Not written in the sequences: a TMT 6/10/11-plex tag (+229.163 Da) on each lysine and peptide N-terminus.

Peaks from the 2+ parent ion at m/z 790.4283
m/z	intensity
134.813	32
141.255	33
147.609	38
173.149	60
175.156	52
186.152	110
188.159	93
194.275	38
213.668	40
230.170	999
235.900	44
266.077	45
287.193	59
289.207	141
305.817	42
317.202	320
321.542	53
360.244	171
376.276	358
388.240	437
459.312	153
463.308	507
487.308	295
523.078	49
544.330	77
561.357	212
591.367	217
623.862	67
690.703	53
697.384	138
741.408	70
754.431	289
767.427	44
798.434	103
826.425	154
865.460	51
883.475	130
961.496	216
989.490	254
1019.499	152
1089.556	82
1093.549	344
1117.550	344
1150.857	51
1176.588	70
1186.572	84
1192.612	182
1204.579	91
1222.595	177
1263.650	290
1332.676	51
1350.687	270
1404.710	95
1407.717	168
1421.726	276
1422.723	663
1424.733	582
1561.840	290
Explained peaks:
* 376.276 = y1
* 463.308 = y2
* 591.367 = y3
* 754.431 = y4
* 883.475 = y5
* 1093.549 = y7
* 1192.612 = y8
* 1263.650 = y9
* 317.202 = b1
* 388.240 = b2
* 487.308 = b3
* 544.330 = b4
* 697.384 = b5
* 826.425 = b6
* 989.490 = b7
* 1117.550 = b8
* 1204.579 = b9
* 865.460 = y5-H2O
* 1019.499 = y6-NH3
* 1186.572 = b9-H2O
* 289.207 = a1
* 360.244 = a2
* 459.312 = a3
* 798.434 = a6
* 961.496 = a7
* 1089.556 = a8
* 1176.588 = a9
* 230.170 = whole tag
Sequence: SAVGH(ox)EYQSK, strong, 90%
PTMs: oxidation on H5
Molecular formula: C63[13C]8H112N16[15N]2O22
Theoretical neutral mass: 1578.8408 Da
Intensity explained: 63%
Backbone bonds with an ion: 9 of 9
Order taken from the database: none

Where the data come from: Sample origin: Canis lupus familiaris. Sample conditions: strain: MDCK-II. Protease used: trypsin. Instrument: Orbitrap Fusion Lumos.